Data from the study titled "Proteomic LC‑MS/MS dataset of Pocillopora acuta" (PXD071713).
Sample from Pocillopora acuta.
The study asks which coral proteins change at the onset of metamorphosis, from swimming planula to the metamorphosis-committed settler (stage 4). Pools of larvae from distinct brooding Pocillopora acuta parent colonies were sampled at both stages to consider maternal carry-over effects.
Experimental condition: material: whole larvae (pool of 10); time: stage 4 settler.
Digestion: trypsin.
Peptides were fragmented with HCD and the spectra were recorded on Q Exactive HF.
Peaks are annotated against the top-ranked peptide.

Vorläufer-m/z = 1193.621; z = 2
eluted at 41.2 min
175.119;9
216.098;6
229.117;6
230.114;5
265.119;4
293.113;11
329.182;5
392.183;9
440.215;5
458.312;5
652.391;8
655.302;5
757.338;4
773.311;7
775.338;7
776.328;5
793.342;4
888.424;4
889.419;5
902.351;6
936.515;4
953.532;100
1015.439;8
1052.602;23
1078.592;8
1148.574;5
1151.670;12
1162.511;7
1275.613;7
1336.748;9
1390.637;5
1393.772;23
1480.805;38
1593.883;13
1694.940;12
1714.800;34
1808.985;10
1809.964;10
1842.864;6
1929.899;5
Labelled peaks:
175.119  y1 +R
458.312  y4 +AVL
652.391  y6 +GH
953.532  y9 +PGF
1052.602  y10 +V
1151.670  y11 +V
1336.748  y13 +GQ
1393.772  y14 +G
1480.805  y15 +S
1593.883  y16 +L
1694.940  y17 +T
1808.985  y18 +N
293.113  b2 +EY
392.183  b3 +V
936.515  y9-NH3
775.338  b6-H2O
776.328  b6-NH3
888.424  b7-H2O
889.419  b7-NH3
265.119  a2
216.098  internal-NT
329.182  internal-NTL
Peptide matches:
1) EYVWNTLSGGQVVPGFGHAVLR, 0.99
Formula: C110H164N30O30
Share of listed intensity explained: 70%
Bond coverage: 14 of 21
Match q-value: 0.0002
Measured neutral mass: 2385.227 Da